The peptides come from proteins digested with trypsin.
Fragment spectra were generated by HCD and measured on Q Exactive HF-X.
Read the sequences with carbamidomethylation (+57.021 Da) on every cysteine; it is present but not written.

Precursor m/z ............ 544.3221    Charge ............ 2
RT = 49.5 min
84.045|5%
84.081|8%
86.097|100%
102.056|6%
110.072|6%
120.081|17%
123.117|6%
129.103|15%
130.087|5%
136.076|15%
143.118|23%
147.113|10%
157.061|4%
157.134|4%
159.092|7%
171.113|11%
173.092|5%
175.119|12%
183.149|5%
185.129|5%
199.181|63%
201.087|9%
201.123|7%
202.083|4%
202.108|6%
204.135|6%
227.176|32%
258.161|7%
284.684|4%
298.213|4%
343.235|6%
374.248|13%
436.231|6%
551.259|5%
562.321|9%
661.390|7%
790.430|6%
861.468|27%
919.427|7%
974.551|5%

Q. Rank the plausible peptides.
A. ILAEVSTGLGK (prob. 0.99)

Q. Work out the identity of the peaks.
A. {"y1": 147.113, "y2": 204.135, "y6": 562.321, "y7": 661.390, "y8": 790.430, "y9": 861.468, "y10": 974.551, "b2": 227.176, "b3": 298.213, "y1-18": 129.103, "y1-17": 130.087, "a2": 199.181, "int. GL-28": 143.118, "int. LA-28": 157.134, "int. GL": 171.113, "int. AE-28": 173.092, "int. LA": 185.129, "int. AE": 201.087, "imm(E-18)": 84.045, "imm(K-17)": 84.081, "imm(L/I)": 86.097, "imm(E)": 102.056}